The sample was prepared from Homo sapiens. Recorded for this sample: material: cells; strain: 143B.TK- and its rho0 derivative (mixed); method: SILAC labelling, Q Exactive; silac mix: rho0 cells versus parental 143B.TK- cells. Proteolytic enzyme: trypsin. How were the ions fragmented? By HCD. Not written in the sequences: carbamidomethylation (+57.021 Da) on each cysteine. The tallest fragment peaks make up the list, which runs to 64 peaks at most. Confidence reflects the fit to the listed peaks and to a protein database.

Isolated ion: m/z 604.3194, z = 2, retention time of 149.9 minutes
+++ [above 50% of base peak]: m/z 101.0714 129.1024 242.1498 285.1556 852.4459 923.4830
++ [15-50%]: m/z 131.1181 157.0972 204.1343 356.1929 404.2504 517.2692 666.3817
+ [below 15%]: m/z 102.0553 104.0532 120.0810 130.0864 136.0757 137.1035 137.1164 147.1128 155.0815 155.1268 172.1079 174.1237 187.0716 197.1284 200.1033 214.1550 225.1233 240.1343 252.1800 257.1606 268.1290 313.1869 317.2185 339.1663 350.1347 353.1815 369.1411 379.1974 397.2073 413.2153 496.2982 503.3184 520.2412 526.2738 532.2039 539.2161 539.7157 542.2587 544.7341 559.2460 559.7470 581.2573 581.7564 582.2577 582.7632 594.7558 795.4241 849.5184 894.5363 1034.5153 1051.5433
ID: [+43.0058]-LQAGEYVSLGK, high, 99%
Molecular formula: C53H86N14O18 | Explained intensity: 75% | Cleavages seen: 10 of 10
Fragment matches: 147.1128 y1, 204.1343 y2, 317.2185 y3, 404.2504 y4, 503.3184 y5, 666.3817 y6, 795.4241 y7, 852.4459 y8, 923.4830 y9, 1051.5433 y10, 526.2738 y10++, 157.0972 b1, 285.1556 b2, 356.1929 b3, 413.2153 b4, 542.2587 b5, 130.0864 y1-NH3, 1034.5153 y10-NH3, 517.2692 y10-H2O++, 268.1290 b2-NH3, 339.1663 b3-NH3, 129.1024 a1, 257.1606 a2, 172.1079 int(QA-CO), 187.0716 int(GE), 200.1033 int(QA), 350.1347 int(GEY), 101.0714 immonium Q, 102.0553 immonium E, 136.0757 immonium Y